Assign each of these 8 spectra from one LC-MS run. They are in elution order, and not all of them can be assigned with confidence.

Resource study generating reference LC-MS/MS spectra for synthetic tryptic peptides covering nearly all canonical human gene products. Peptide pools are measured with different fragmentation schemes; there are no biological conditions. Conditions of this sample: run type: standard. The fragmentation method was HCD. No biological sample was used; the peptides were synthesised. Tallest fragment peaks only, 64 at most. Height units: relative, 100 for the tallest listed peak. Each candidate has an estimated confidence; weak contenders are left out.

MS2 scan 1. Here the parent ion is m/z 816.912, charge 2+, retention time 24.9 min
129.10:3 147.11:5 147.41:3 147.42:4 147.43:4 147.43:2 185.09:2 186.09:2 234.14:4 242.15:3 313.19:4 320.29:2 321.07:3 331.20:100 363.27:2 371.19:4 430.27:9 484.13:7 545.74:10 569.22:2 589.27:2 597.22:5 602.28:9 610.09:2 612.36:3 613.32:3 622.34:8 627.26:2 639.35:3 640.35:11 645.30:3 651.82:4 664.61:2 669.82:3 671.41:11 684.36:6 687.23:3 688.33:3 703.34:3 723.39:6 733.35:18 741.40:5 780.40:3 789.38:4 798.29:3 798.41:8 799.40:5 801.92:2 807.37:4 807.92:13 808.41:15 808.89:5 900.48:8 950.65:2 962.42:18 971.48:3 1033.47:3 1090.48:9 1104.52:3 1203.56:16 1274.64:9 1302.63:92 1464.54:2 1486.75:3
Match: RSSSLSDGGDAGLVPSK (prob. 99%)
Monoisotopic mass: 1631.8115 Da; Neutral mass: 1631.809 Da; Residues the ladder does not order: R1-D7, G8-D10, A11-G12
Ion assignments:
* 147.11 = y1
* 234.14 = y2
* 331.20 = y3
* 430.27 = y4
* 671.41 = y7
* 900.48 = y10
* 733.35 = b7
* 962.42 = b10
* 1090.48 = b12
* 545.74 = b12^2
* 1203.56 = b13
* 602.28 = b13^2
* 1302.63 = b14
* 651.82 = b14^2
* 129.10 = y1-H2O
* 313.19 = y3-H2O
* 1274.64 = a14
* 185.09 = int. PS
* 242.15 = int. AGL

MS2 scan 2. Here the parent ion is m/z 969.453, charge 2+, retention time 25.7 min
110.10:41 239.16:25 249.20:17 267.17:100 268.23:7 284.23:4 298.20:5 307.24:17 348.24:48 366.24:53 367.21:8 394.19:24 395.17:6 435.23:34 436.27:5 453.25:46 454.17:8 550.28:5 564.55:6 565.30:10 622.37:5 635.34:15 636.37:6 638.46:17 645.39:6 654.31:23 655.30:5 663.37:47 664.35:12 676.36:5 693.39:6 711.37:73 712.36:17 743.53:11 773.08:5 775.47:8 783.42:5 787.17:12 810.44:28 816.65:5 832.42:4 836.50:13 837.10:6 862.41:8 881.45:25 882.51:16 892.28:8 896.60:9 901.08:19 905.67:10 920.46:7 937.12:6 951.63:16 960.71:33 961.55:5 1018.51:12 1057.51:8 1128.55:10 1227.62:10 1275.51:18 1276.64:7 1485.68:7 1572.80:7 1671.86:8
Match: HEVSPLPC(+57.02)HAVGPYSC(+57.02)K (prob. 60%)
Neutral mass: 1936.891 Da
Ion assignments:
* 1485.68 = y13
* 1057.51 = b9

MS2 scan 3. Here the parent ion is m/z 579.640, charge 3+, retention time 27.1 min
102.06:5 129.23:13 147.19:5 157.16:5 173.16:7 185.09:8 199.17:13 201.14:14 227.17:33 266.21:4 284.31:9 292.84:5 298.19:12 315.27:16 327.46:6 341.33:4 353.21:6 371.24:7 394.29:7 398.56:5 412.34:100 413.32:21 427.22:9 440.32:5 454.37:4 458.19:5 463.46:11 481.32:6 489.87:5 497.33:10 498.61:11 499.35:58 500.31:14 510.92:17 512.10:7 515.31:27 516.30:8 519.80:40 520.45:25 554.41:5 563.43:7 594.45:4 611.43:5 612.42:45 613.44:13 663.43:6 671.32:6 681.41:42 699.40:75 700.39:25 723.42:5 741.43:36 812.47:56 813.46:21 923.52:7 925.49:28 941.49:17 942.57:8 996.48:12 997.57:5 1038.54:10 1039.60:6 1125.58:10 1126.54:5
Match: KLEGSPSPEAELSPPAK (prob. 90%)
Monoisotopic mass: 1735.8992 Da; Neutral mass: 1735.898 Da; Residues the ladder does not order: K1-P6, E9-A10, E11-K17
Ion assignments:
* 741.43 = y7
* 941.49 = y9
* 1038.54 = y10
* 1125.58 = y11

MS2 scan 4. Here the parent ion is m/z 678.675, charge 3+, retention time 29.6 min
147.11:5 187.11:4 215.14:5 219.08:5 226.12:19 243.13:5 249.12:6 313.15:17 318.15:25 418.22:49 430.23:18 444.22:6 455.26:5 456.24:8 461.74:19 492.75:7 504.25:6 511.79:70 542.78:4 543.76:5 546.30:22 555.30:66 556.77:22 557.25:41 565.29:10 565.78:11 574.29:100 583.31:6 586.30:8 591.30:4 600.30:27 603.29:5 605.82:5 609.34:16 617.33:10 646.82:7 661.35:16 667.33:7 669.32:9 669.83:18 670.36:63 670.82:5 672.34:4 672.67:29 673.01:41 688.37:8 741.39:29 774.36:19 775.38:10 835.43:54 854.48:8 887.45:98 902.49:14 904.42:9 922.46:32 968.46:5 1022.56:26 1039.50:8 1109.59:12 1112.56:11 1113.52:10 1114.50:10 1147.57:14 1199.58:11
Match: LISHC(+57.02)YIPQSPEPDLHK (prob. 99%)
Monoisotopic mass: 2033.0040 Da; Neutral mass: 2033.003 Da; Residues the ladder does not order: S3-Y6, P11-E12, P13-H16
Ion assignments:
* 147.11 = y1
* 609.34 = y5
* 835.43 = y7
* 418.22 = y7^2
* 922.46 = y8
* 461.74 = y8^2
* 1147.57 = y10
* 574.29 = y10^2
* 904.42 = y15^2
* 603.29 = y15^3
* 774.36 = b6
* 887.45 = b7
* 444.22 = b7^2
* 492.75 = b8^2
* 1112.56 = b9
* 1199.58 = b10
* 600.30 = b10^2
* 565.29 = y10-H2O^2
* 565.78 = y10-NH3^2
* 672.67 = prec-H2O^3
* 226.12 = int. PQ
* 313.15 = int. PQS
* 673.01 = prec-H2O^3+i

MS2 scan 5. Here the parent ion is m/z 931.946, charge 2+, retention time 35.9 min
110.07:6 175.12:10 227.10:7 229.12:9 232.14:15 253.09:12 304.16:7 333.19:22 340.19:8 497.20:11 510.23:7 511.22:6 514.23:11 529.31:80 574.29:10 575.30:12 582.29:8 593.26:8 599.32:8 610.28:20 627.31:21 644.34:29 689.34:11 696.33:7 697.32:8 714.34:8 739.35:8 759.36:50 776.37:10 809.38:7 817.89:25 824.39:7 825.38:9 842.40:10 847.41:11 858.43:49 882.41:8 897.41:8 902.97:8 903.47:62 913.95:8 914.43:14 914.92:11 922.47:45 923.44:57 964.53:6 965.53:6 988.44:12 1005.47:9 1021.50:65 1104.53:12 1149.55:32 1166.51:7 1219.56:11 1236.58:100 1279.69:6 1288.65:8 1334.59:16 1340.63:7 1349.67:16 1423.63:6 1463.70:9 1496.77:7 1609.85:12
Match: VEGNNLSQYVDDPVTGR (prob. 99%)
Monoisotopic mass: 1861.8806 Da; Neutral mass: 1861.877 Da; Residues the ladder does not order: G3-N4, P13-V14
Ion assignments:
* 175.12 = y1
* 232.14 = y2
* 333.19 = y3
* 529.31 = y5
* 644.34 = y6
* 759.36 = y7
* 858.43 = y8
* 1021.50 = y9
* 1149.55 = y10
* 1236.58 = y11
* 1349.67 = y12
* 1463.70 = y13
* 817.89 = y15^2
* 882.41 = y16^2
* 229.12 = b2
* 514.23 = b5
* 627.31 = b6
* 714.34 = b7
* 842.40 = b8
* 1005.47 = b9
* 1104.53 = b10
* 1219.56 = b11
* 1334.59 = b12
* 809.38 = y15-NH3^2
* 497.20 = b5-NH3
* 610.28 = b6-NH3
* 696.33 = b7-H2O
* 697.32 = b7-NH3
* 824.39 = b8-H2O
* 825.38 = b8-NH3
* 988.44 = b9-NH3
* 599.32 = a6
* 923.44 = prec-NH3^2
Probably co-isolated: PEIVDTC(+57.02)SLASPASVC(+57.02)R (2+), giving b2 227.10, b3 340.19, y6 689.34, y7 776.37, y8 847.41, y13 1423.63

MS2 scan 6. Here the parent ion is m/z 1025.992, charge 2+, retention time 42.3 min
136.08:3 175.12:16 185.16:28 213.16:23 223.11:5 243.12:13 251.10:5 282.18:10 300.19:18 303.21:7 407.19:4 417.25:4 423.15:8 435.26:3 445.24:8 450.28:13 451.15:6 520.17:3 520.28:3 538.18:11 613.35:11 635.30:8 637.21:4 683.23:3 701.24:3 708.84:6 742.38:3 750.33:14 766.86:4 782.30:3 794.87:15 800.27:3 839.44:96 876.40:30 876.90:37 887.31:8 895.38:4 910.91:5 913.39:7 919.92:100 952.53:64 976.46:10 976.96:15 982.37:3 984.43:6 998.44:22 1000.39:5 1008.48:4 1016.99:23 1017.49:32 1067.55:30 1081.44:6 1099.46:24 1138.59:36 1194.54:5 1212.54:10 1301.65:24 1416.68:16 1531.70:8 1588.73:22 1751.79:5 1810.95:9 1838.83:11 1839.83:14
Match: VISYGDDYADLPEYFKR (prob. 99%)
Monoisotopic mass: 2049.9684 Da; Neutral mass: 2049.969 Da; Residues the ladder does not order: none
Ion assignments:
* 175.12 = y1
* 303.21 = y2
* 450.28 = y3
* 613.35 = y4
* 742.38 = y5
* 839.44 = y6
* 952.53 = y7
* 1067.55 = y8
* 1138.59 = y9
* 1301.65 = y10
* 1416.68 = y11
* 708.84 = y11^2
* 1531.70 = y12
* 1588.73 = y13
* 794.87 = y13^2
* 1751.79 = y14
* 876.40 = y14^2
* 1838.83 = y15
* 919.92 = y15^2
* 976.46 = y16^2
* 213.16 = b2
* 300.19 = b3
* 520.28 = b5
* 635.30 = b6
* 750.33 = b7
* 913.39 = b8
* 984.43 = b9
* 1099.46 = b10
* 1212.54 = b11
* 910.91 = y15-H2O^2
* 282.18 = b3-H2O
* 445.24 = b4-H2O
* 895.38 = b8-H2O
* 1081.44 = b10-H2O
* 1194.54 = b11-H2O
* 185.16 = a2
* 1016.99 = prec-H2O^2
* 1017.49 = prec-NH3^2
* 223.11 = int. SY-CO
* 251.10 = int. SY
* 423.15 = int. SYGD
* 451.15 = int. YGDD
* 136.08 = imm. Y
* 876.90 = y14^2+i
* 976.96 = y16^2+i
* 1839.83 = y15+i

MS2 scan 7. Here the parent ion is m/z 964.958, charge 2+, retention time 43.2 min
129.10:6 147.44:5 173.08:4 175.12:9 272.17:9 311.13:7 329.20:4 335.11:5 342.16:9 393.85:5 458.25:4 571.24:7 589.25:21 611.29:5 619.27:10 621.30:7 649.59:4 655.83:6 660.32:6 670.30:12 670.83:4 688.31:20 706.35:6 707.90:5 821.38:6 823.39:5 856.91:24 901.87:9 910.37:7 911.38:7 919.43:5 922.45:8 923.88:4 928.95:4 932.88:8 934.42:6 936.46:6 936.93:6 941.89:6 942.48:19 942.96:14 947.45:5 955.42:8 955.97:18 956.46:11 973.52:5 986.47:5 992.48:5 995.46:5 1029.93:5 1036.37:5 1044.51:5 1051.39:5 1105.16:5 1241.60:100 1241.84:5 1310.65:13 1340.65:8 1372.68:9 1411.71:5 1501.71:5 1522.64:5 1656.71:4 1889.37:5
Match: TDTAEAVPKFEEMFASR (prob. 90%)
Monoisotopic mass: 1927.8986 Da; Neutral mass: 1927.901 Da; Residues the ladder does not order: T1-D2, T3-E5, P8-E12, M13-S16
Ion assignments:
* 175.12 = y1
* 611.29 = y5
* 1241.60 = y10
* 621.30 = y10^2
* 1340.65 = y11
* 670.83 = y11^2
* 1411.71 = y12
* 706.35 = y12^2
* 856.91 = y15^2
* 589.25 = b6
* 688.31 = b7
* 571.24 = b6-H2O
* 670.30 = b7-H2O
* 660.32 = a7

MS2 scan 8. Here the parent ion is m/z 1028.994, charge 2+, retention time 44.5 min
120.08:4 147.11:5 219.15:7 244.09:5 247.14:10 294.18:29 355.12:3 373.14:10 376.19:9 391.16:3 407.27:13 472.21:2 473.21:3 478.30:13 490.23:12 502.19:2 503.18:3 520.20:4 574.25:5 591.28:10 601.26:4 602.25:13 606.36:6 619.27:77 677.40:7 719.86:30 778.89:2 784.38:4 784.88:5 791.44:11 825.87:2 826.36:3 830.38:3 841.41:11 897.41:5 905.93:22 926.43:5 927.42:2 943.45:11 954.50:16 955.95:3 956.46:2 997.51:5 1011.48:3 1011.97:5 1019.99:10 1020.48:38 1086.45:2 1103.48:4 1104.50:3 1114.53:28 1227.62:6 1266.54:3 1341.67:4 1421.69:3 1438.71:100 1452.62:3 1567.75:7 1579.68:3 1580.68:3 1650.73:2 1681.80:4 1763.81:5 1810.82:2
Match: FVENEPNLC(+57.02)YNAQAIFK (prob. 99%)
Monoisotopic mass: 2055.9724 Da; Neutral mass: 2055.973 Da; Residues the ladder does not order: F1-V2
Ion assignments:
* 147.11 = y1
* 294.18 = y2
* 407.27 = y3
* 478.30 = y4
* 606.36 = y5
* 677.40 = y6
* 791.44 = y7
* 954.50 = y8
* 1114.53 = y9
* 1227.62 = y10
* 1341.67 = y11
* 1438.71 = y12
* 719.86 = y12^2
* 1567.75 = y13
* 784.38 = y13^2
* 1681.80 = y14
* 841.41 = y14^2
* 905.93 = y15^2
* 247.14 = b2
* 376.19 = b3
* 490.23 = b4
* 619.27 = b5
* 943.45 = b8
* 1103.48 = b9
* 1266.54 = b10
* 1579.68 = b13
* 1650.73 = b14
* 1763.81 = b15
* 1421.69 = y12-NH3
* 897.41 = y15-NH3^2
* 473.21 = b4-NH3
* 601.26 = b5-H2O
* 602.25 = b5-NH3
* 926.43 = b8-NH3
* 1086.45 = b9-NH3
* 219.15 = a2
* 591.28 = a5
* 1019.99 = prec-H2O^2
* 1020.48 = prec-NH3^2
* 244.09 = int. EN
* 355.12 = int. ENE-H2O
* 373.14 = int. ENE
* 472.21 = int. VENE
* 120.08 = imm. F
* 784.88 = y13^2+i
* 1580.68 = b13+i